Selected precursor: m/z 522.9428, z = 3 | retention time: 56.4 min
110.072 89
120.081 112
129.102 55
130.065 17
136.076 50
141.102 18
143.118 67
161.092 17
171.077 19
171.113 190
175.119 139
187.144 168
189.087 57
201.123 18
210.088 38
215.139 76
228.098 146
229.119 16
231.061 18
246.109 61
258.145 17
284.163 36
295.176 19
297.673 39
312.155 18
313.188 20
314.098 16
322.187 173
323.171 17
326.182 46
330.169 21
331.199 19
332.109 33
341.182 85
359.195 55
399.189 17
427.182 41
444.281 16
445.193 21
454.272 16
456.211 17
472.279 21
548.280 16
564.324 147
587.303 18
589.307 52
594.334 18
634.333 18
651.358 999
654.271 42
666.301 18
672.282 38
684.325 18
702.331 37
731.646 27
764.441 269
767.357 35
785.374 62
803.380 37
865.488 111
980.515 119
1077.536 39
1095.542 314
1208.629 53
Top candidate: IGSTIDDTISK[GG]FR (prob. 0.99)
PTMs: a diglycine remnant of ubiquitin on K11; Chemical formula: C67H111N19O24; Error: +1.0 ppm; Explained intensity: 84%; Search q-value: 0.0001; Organism: Mus musculus; Precursor neutral mass: 1565.807 Da; Residues whose order the peaks leave open: I1-G2
Ions assigned:
110.072 89 ?
120.081 112 imm F
129.102 55 ?
130.065 17 ?
136.076 50 ?
141.102 18 ?
143.118 67 a(2)
161.092 17 ST-CO internal
171.077 19 ST-H2O internal
171.113 190 b(2)
175.119 139 y(1)
187.144 168 TI-CO internal
189.087 57 ST internal
201.123 18 IS internal
210.088 38 ?
215.139 76 TI internal
228.098 146 GST-H2O internal
229.119 16 ID internal
231.061 18 DD internal
246.109 61 GST internal
258.145 17 b(3)
284.163 36 ?
295.176 19 ?
297.673 39 ?
312.155 18 ?
313.188 20 ?
314.098 16 DDT-H2O internal
322.187 173 y(2)
323.171 17 ?
326.182 46 y(4)^2
330.169 21 ?
331.199 19 a(4)
332.109 33 DDT internal
341.182 85 b(4)-H2O
359.195 55 b(4)
399.189 17 ?
427.182 41 ?
444.281 16 a(5)
445.193 21 TIDD internal
454.272 16 ?
456.211 17 ?
472.279 21 b(5)
548.280 16 y(8)^2
564.324 147 y(3)
587.303 18 b(6)
589.307 52 ?
594.334 18 ?
634.333 18 y(4)-NH3
651.358 999 y(4)
654.271 42 ?
666.301 18 ?
672.282 38 ?
684.325 18 b(7)-H2O
702.331 37 b(7)
731.646 27 ?
764.441 269 y(5)
767.357 35 ?
785.374 62 b(8)-H2O
803.380 37 b(8)
865.488 111 y(6)
980.515 119 y(7)
1077.536 39 y(8)-H2O
1095.542 314 y(8)
1208.629 53 y(9)

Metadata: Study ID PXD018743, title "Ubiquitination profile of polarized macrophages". Sample organism: Mus musculus. Proteins were proteolysed with trypsin. For these measurements the instrument was Q Exactive and fragmentation was done by HCD.